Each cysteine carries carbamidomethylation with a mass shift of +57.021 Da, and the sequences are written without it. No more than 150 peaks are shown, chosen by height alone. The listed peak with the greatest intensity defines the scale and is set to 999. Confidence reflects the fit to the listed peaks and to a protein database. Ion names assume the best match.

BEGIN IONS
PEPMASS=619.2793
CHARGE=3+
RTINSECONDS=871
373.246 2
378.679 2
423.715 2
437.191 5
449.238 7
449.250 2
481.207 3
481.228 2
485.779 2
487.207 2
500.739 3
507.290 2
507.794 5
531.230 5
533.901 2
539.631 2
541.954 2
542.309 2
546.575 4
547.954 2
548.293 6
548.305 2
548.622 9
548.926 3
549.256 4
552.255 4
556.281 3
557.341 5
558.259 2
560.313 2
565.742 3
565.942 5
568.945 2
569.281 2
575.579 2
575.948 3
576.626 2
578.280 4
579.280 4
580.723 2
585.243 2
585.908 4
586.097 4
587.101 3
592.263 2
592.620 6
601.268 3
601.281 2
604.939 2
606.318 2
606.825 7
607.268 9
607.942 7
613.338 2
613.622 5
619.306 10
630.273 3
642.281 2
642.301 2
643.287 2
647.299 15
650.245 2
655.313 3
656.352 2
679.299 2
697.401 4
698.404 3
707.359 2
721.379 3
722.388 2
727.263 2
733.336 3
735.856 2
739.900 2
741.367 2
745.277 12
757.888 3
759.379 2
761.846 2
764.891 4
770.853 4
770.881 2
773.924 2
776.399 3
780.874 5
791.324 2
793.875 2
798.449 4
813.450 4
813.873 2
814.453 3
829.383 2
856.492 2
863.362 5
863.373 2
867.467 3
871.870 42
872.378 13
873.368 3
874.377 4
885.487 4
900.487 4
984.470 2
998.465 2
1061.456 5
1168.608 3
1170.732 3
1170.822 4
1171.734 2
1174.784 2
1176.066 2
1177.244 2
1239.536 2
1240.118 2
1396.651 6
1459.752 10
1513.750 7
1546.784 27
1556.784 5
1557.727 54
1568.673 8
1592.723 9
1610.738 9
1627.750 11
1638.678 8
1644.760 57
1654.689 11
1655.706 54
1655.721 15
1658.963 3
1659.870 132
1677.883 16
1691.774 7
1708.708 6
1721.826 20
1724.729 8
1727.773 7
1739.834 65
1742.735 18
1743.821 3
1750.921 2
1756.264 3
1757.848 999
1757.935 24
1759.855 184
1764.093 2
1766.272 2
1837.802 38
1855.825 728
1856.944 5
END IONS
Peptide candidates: unknown

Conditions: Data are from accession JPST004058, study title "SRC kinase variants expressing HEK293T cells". Source species: Homo sapiens. Sample conditions: strain: HEK293T; material: cell lysate; extract: TiO2 phosphopeptide enrichment. The protease used was trypsin.